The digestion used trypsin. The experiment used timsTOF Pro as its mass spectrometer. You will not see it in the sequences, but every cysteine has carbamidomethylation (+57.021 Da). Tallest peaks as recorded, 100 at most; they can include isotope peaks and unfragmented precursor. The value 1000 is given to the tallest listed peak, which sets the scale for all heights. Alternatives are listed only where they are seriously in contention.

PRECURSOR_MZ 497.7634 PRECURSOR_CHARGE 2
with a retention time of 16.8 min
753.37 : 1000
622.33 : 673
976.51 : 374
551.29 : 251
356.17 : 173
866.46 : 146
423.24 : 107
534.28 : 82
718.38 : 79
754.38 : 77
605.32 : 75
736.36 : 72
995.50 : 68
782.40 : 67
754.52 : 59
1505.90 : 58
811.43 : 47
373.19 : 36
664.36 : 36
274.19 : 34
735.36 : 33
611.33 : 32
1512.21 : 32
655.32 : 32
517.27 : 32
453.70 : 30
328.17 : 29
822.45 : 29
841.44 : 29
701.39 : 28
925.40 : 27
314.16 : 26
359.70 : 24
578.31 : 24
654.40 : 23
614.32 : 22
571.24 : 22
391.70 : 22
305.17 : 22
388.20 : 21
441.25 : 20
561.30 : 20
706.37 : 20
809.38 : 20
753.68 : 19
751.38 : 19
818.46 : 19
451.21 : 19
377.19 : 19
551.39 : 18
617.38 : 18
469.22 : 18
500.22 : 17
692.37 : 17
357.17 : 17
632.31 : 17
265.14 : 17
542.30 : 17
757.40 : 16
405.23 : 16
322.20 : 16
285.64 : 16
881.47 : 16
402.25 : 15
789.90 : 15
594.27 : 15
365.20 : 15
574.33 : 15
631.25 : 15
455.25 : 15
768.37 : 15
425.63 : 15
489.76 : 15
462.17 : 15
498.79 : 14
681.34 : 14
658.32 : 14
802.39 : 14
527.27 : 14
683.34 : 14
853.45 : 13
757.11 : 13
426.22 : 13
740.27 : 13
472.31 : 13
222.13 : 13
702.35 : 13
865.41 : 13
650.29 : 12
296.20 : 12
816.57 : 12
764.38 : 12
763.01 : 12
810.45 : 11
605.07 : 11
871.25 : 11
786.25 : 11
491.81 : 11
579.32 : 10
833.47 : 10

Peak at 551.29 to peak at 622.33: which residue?
Observed difference: 71.04. Matching residue: alanine (A). Residue mass: 71.04.

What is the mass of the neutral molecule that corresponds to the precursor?
Taking the proton mass 1.00728 off the m/z and then multiplying by 2 gives 993.512 Da.

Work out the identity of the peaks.
423.24 (y3), 551.29 (y4), 622.33 (y5), 753.37 (y6), 377.19 (y6²⁺), 866.46 (y7), 373.19 (b3), 305.17 (y2-NH3), 405.23 (y3-H2O), 534.28 (y4-NH3), 605.32 (y5-NH3), 735.36 (y6-H2O), 736.36 (y6-NH3), 356.17 (b3-NH3), 426.22 (b4-H2O), 655.32 (b6-H2O), 802.39 (b7-H2O), 357.17 (b3-NH3 13C), 754.38 (y6 13C)

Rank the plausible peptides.
QLMAQTFR, probability 98%

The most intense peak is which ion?
The peak at m/z 753.37 comes from y6, that is, the last 6 residues (MAQTFR), charge 1+.

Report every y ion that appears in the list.
y3, y4, y5, y6 and y7.

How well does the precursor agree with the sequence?
Calc. m/z 497.7606, error +5.7 ppm.

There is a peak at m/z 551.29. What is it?
The ion at m/z 551.29 is y4, corresponding to the last 4 residues (QTFR), charge 1+.